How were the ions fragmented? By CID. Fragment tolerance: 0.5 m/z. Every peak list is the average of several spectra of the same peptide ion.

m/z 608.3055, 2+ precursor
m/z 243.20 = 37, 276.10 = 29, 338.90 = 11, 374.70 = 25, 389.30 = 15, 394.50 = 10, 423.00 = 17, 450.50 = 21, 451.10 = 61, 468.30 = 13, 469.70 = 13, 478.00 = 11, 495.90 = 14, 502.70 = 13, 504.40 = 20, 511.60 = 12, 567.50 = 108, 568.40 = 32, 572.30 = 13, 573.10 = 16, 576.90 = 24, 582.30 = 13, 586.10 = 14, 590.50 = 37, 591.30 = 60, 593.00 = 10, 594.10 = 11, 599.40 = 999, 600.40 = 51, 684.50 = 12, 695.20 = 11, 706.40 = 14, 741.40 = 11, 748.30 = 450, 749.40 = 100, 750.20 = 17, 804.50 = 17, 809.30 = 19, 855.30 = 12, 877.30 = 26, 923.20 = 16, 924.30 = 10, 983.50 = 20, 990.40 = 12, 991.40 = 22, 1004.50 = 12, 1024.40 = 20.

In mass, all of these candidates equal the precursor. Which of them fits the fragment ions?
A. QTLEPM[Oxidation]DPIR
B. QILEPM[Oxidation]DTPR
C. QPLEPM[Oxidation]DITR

C = QPLEPM[Oxidation]DITR.

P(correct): 99%
Fragment annotation: 276.10 y2 | 374.70 y6 2+ | 451.10 b4-NH3 | 504.40 y4 | 599.40 p-H2O 2+ | 748.30 y6 | 749.40 y6 M+1 | 877.30 y7